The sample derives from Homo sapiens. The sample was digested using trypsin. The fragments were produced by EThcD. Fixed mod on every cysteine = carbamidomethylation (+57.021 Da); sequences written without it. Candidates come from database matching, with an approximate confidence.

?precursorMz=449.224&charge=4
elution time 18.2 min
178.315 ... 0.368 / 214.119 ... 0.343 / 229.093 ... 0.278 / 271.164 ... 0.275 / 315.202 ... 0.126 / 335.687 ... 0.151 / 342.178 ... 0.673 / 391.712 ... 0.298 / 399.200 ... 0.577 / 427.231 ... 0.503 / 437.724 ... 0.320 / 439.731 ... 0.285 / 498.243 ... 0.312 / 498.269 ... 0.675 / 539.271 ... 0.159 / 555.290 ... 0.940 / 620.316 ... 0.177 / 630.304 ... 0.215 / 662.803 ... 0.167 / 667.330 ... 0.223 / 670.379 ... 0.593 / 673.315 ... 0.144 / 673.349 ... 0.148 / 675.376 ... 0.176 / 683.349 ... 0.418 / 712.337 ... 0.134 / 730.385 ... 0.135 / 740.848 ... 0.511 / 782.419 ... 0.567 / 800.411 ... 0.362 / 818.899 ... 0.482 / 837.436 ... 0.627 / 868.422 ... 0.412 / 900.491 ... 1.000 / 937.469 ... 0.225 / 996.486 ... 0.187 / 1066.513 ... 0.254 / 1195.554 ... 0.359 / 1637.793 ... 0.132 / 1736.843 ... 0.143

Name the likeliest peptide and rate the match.
- MNNGPVLGHEEEVGRR, probability 0.99

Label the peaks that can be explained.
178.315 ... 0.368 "n/a" / 214.119 ... 0.343 "n/a" / 229.093 ... 0.278 "n/a" / 271.164 ... 0.275 "n/a" / 315.202 ... 0.126 "z2" / 335.687 ... 0.151 "n/a" / 342.178 ... 0.673 "n/a" / 391.712 ... 0.298 "n/a" / 399.200 ... 0.577 "n/a" / 427.231 ... 0.503 "n/a" / 437.724 ... 0.320 "y7++" / 439.731 ... 0.285 "n/a" / 498.243 ... 0.312 "z8++" / 498.269 ... 0.675 "n/a" / 539.271 ... 0.159 "n/a" / 555.290 ... 0.940 "n/a" / 620.316 ... 0.177 "n/a" / 630.304 ... 0.215 "c6" / 662.803 ... 0.167 "c12++" / 667.330 ... 0.223 "n/a" / 670.379 ... 0.593 "n/a" / 673.315 ... 0.144 "n/a" / 673.349 ... 0.148 "n/a" / 675.376 ... 0.176 "n/a" / 683.349 ... 0.418 "n/a" / 712.337 ... 0.134 "c13++" / 730.385 ... 0.135 "z6+H" / 740.848 ... 0.511 "c14++" / 782.419 ... 0.567 "n/a" / 800.411 ... 0.362 "c8" / 818.899 ... 0.482 "c15++" / 837.436 ... 0.627 "n/a" / 868.422 ... 0.412 "n/a" / 900.491 ... 1.000 "n/a" / 937.469 ... 0.225 "c9" / 996.486 ... 0.187 "z8+H" / 1066.513 ... 0.254 "c10" / 1195.554 ... 0.359 "c11" / 1637.793 ... 0.132 "n/a" / 1736.843 ... 0.143 "n/a"

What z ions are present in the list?
z2 and z8.

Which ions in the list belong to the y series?
y7.